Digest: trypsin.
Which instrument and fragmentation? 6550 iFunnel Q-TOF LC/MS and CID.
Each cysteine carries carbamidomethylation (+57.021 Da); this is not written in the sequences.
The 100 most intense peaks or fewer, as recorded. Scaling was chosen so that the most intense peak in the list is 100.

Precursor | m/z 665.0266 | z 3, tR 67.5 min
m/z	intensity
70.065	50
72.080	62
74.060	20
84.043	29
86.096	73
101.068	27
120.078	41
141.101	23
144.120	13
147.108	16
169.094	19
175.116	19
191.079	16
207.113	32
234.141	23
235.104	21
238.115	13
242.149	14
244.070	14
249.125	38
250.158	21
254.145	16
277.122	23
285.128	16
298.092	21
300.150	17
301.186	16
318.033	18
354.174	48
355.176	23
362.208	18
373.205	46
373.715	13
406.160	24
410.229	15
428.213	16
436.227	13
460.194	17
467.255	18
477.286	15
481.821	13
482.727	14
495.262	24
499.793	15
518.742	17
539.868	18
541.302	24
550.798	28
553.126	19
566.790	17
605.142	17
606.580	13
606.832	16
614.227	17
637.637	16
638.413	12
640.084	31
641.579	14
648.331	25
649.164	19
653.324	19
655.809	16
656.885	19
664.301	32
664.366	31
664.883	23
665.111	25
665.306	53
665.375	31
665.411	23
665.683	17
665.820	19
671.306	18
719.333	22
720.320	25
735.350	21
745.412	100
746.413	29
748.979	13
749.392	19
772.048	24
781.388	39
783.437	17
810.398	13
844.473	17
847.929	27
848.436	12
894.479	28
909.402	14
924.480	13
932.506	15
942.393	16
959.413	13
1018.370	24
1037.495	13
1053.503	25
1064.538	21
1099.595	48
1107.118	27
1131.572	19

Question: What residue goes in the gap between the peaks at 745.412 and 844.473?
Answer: The gap amounts to 99.061; the matching residue is valine (V) at residue mass 99.068.

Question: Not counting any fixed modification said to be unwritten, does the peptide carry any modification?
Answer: No.

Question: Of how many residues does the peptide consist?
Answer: Number of residues: 19.

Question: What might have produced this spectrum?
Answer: EGLQPQQLPASVPTSALEK - 98%

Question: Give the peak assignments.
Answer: 74.060 y1++; 745.412 y7; 373.205 y7++; 844.473 y8; 1099.595 y11; 783.437 y15++; 932.506 y18++; 300.150 b3; 428.213 b4; 653.324 b6; 781.388 b7; 894.479 b8; 541.302 y11-H2O++; 1131.572 b11-H2O; 354.174 internal QPQ; 70.065 immonium P; 72.080 immonium V; 84.043 immonium E-H2O; 86.096 immonium L/I; 355.176 internal QPQ iso1; 746.413 y7 iso1

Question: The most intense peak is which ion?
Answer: m/z 745.412 is y7: the last 7 residues (PTSALEK), charge 1+.

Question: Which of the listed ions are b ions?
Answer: b3, b4, b6, b7 and b8.

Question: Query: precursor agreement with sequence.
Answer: The calculated m/z is 665.0249, so the error is +2.6 ppm.

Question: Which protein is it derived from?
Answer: Importin subunit alpha (L484_006217, W9R5N1, Morus notabilis), residues 51 to 69 (shared; other genes: 2).